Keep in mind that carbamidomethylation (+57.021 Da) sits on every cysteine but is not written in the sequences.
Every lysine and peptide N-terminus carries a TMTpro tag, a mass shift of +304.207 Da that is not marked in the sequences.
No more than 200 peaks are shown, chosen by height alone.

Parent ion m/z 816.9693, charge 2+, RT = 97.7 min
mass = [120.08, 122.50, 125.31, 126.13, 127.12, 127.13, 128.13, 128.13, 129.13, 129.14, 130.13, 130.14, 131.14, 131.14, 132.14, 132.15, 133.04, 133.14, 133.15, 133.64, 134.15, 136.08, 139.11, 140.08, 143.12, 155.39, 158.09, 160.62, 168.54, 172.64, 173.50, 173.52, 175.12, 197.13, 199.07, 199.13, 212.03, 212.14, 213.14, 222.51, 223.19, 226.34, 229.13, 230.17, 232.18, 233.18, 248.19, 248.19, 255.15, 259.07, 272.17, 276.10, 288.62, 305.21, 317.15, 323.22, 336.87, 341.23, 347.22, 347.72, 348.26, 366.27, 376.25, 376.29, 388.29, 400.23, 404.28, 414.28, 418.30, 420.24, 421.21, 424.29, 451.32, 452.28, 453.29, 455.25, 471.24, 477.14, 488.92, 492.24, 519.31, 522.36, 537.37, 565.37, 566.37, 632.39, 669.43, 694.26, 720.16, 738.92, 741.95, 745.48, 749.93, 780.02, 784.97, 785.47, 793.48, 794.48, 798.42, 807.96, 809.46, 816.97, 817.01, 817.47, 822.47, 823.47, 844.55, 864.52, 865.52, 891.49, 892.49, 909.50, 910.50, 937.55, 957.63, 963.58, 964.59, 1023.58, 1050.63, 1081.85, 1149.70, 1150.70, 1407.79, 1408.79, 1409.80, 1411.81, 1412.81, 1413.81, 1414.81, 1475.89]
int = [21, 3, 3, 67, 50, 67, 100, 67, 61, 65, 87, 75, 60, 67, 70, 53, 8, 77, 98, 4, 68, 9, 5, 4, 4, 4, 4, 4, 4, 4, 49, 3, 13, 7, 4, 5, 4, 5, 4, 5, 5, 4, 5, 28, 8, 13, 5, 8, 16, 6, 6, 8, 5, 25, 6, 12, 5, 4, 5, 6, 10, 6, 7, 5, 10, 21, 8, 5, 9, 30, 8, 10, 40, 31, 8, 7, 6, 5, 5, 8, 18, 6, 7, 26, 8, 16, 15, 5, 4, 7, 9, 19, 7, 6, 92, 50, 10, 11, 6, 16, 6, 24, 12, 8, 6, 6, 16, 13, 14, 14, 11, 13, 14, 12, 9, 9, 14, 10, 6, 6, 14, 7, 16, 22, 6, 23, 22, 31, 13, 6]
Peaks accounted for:
m/z 128.13: reporter ion
m/z 133.15: reporter ion
m/z 784.97: prec-CH4SO++
m/z 130.13: reporter ion
m/z 133.14: reporter ion
m/z 130.14: reporter ion
m/z 132.14: reporter ion
m/z 134.15: reporter ion
m/z 128.13: reporter ion
m/z 127.13: reporter ion
m/z 131.14: reporter ion
m/z 126.13: reporter ion
m/z 129.14: reporter ion
m/z 129.13: reporter ion
m/z 131.14: reporter ion
m/z 132.15: reporter ion
m/z 127.12: reporter ion
m/z 785.47: prec-CH4SO++ M+1
m/z 420.24: b1+
m/z 305.21: tag ion
m/z 816.97: prec++
m/z 400.23: y4+
m/z 745.48: b4+
m/z 519.31: b2+
m/z 255.15: y2-NH3+
m/z 807.96: prec-H2O++
m/z 844.55: b5+
m/z 632.39: b3+
m/z 1149.70: y11-CH4SO+
m/z 175.12: y1+
m/z 937.55: y9-CH4SO+
m/z 957.63: b6+
m/z 817.47: prec++ M+1
m/z 1150.70: y11-CH4SO+ M+1
m/z 272.17: y2+
m/z 1050.63: y10-CH4SO+
m/z 158.09: y1-NH3+
Putative peptide: DVLLVLM[Oxidation]EGAPR 99%
Elemental formula: C66[13C]7H126N16[15N]2O21S
Intensity explained: 63%
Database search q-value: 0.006
Protein: Probable proton-coupled zinc antiporter SLC30A3 (Slc30a3, Q6QIX3)
Species: Rattus norvegicus

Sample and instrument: Origin (species): Rattus norvegicus. The digesting enzyme was trypsin. Spectra from Orbitrap Fusion, fragmentation method HCD.